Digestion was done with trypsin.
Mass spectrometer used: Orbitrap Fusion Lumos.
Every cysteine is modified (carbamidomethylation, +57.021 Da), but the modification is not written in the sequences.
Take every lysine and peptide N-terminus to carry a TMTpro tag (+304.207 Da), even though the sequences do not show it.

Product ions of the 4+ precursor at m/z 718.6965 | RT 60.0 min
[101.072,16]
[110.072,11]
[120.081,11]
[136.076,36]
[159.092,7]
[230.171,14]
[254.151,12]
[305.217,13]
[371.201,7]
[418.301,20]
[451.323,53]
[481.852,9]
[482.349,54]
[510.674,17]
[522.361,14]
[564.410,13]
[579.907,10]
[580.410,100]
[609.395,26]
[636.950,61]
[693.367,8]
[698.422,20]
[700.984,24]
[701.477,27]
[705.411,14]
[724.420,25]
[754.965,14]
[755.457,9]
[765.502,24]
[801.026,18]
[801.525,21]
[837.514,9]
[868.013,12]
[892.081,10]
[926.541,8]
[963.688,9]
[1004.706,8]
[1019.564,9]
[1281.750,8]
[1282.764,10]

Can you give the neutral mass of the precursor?
2870.757 Da, found by subtracting 1.00728 from the m/z and multiplying the difference by 4.

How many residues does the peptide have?
18 amino acid residues.

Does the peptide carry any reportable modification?
Nope.

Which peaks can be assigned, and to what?
y1: 451.323
y2: 522.361
y3: 609.395
y4: 724.420
y5: 837.514
b3: 963.688
b3^2: 482.349
b5^2: 580.410
b6^2: 636.950
b7^2: 700.984
b8^2: 765.502
b9^2: 801.026
b11-H2O^2: 892.081
Q immonium: 101.072
Y immonium: 136.076
whole tag: 305.217
b9^2 isotope: 801.525

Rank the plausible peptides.
KLLPVLQEALSAYLDSAK (confidence 0.99)

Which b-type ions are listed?
b3, b5, b6, b7, b8 and b9.

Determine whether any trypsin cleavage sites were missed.
The count is 1, after K1.

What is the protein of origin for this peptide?
Exopolyphosphatase PRUNE1 (Prune1, Q8BIW1), residues 350 to 367.

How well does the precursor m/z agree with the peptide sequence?
From the calculated m/z, 718.6898, an error of +9.3 ppm follows.